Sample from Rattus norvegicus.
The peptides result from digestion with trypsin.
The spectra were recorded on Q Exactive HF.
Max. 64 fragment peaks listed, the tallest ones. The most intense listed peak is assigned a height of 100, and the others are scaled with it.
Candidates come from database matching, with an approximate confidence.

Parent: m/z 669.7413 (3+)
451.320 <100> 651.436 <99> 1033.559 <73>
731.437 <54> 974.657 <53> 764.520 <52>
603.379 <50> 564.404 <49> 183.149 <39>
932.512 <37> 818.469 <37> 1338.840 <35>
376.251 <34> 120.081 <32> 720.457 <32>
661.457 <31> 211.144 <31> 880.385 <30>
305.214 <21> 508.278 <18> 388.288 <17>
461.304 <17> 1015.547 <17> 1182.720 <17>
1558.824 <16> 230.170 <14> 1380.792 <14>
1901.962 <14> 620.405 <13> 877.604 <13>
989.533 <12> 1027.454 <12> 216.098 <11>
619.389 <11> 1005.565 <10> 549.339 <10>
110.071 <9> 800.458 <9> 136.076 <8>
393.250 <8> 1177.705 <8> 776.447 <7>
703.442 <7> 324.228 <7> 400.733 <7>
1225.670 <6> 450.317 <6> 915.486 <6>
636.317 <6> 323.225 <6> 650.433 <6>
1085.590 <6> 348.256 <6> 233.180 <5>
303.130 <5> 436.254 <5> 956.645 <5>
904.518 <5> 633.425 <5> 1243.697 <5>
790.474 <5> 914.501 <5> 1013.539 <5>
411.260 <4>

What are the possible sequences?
{"(+304.21)-ALNQSNTPLLSLK(+304.21)": 0.99}

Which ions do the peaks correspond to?
m/z 451.320: y1 +K(+304.21)
m/z 564.404: y2 +L
m/z 651.436: y3 +S
m/z 764.520: y4 +L
m/z 877.604: y5 +L
m/z 974.657: y6 +P
m/z 376.251: b1 +(+304.21)-A
m/z 603.379: b3 +LN
m/z 731.437: b4 +Q
m/z 818.469: b5 +S
m/z 932.512: b6 +N
m/z 1033.559: b7 +T
m/z 1243.697: b9 +PL
m/z 633.425: y3-18
m/z 956.645: y6-18
m/z 800.458: b5-18
m/z 914.501: b6-18
m/z 915.486: b6-17
m/z 1015.547: b7-18
m/z 348.256: a1
m/z 703.442: a4
m/z 790.474: a5
m/z 904.518: a6
m/z 1005.565: a7
m/z 183.149: int. PL-28
m/z 211.144: int. PL
m/z 216.098: int. QS
m/z 303.130: int. SNT
m/z 324.228: int. PLL
m/z 411.260: int. PLLS
m/z 305.214: tag ion

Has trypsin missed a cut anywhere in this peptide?
Zero missed sites.

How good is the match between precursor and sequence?
The calculated value is m/z 669.7413, and the resulting error is 0.0 ppm.

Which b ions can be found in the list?
b1, b3, b4, b5, b6, b7 and b9.

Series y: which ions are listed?
y1, y2, y3, y4, y5 and y6.